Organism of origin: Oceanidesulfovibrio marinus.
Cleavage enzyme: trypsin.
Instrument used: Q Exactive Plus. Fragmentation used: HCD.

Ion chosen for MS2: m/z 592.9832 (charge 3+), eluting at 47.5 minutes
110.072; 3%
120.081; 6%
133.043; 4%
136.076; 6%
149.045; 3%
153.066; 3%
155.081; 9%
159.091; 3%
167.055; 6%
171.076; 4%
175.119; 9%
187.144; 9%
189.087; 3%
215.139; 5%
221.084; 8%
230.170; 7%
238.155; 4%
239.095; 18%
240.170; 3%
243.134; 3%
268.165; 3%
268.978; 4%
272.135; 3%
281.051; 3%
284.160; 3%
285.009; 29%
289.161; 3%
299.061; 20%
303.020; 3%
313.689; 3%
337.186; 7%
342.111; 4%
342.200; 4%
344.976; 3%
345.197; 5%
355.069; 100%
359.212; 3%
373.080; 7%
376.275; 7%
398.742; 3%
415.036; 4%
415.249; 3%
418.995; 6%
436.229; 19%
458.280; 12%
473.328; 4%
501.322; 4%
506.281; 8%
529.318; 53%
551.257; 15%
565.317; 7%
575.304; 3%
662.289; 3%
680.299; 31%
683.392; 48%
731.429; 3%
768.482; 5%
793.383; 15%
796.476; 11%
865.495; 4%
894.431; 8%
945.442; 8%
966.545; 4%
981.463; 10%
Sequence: [TMT6plex]-N[Deamidated]LAPGLSTLEDFNR (confidence 99%)
Monoisotopic mass: 1775.9257 Da | Share of listed intensity explained: 50% | Bond coverage: 12 of 13 | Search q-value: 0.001 | From protein: Amino acid ABC transporter substrate-binding protein (DQK91_17565, A0A6P1ZCS0) | Protein's organism: Oceanidesulfovibrio marinus | Measured neutral mass: 1775.928 Da | Order taken from the database: P4-G5
What each peak is: 120.08 (immonium F) | 155.08 (int. PG) | 171.08 (int. ST-H2O) | 175.12 (y1) | 187.14 (int. TL-CO) | 189.09 (int. ST) | 215.14 (int. TL) | 230.17 (cleaved tag) | 243.13 (int. LE) | 268.17 (int. PGL) | 272.14 (y2-NH3) | 289.16 (y2) | 345.20 (b1) | 436.23 (y3) | 458.28 (b2) | 501.32 (a3) | 529.32 (b3) | 551.26 (y4) | 662.29 (y5-H2O) | 680.30 (y5) | 683.39 (b5) | 768.48 (a6) | 793.38 (y6) | 796.48 (b6) | 865.50 (b7-H2O) | 894.43 (y7) | 966.55 (b8-H2O) | 981.46 (y8)